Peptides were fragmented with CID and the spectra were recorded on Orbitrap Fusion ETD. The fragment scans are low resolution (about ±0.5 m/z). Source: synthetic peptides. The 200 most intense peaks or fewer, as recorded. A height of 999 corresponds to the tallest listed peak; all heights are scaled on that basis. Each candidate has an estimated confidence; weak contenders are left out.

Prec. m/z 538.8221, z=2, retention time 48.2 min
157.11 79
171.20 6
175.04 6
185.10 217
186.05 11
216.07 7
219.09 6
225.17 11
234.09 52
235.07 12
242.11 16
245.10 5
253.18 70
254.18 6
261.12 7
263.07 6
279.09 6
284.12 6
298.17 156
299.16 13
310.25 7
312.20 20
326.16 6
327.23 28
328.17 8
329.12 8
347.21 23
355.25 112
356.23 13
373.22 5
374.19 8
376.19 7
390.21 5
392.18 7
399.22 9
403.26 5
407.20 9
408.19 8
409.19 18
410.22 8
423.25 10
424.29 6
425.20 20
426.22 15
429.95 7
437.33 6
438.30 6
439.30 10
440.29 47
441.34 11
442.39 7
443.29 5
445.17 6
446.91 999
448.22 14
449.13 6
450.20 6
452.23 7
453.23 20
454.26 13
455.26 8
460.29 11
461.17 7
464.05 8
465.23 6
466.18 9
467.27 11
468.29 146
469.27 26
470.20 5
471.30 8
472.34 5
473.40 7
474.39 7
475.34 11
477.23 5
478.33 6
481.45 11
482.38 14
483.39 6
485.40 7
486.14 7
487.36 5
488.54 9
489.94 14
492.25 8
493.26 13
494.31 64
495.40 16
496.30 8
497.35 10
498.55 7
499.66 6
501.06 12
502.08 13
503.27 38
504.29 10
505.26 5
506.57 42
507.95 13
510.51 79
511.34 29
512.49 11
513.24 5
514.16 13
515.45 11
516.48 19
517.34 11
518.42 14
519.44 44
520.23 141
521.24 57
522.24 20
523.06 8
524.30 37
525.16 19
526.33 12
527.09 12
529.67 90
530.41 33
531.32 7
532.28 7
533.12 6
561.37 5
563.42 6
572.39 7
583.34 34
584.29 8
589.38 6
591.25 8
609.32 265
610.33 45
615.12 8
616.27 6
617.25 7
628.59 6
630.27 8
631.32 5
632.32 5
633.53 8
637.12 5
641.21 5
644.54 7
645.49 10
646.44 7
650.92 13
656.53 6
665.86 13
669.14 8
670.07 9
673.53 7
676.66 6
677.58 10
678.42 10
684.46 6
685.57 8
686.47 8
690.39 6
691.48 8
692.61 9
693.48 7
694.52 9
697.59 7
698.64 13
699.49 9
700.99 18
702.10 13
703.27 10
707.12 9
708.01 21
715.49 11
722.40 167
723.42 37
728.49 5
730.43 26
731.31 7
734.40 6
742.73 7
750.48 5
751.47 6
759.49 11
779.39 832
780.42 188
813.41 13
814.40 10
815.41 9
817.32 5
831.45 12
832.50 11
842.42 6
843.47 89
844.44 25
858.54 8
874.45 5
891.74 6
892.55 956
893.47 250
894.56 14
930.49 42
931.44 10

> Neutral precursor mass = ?
M = (m/z − 1.00728) × 2 = 1075.630 Da.

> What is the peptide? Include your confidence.
AIIGIDFLSK (prob. 99%)

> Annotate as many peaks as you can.
157.11: a2, 185.10: b2, 234.09: y2, 298.17: b3, 327.23: a4, 347.21: y3, 355.25: b4, 356.23: b4+i, 440.29: a5, 446.91: y8²⁺, 468.29: b5, 469.27: b5+i, 494.31: y4, 495.40: y4+i, 503.27: y9²⁺, 529.67: precursor-H2O²⁺, 583.34: b6, 584.29: b6+i, 609.32: y5, 610.33: y5+i, 722.40: y6, 723.42: y6+i, 730.43: b7, 731.31: b7+i, 779.39: y7, 780.42: y7+i, 843.47: b8, 844.44: b8+i, 892.55: y8, 893.47: y8+i, 930.49: b9, 931.44: b9+i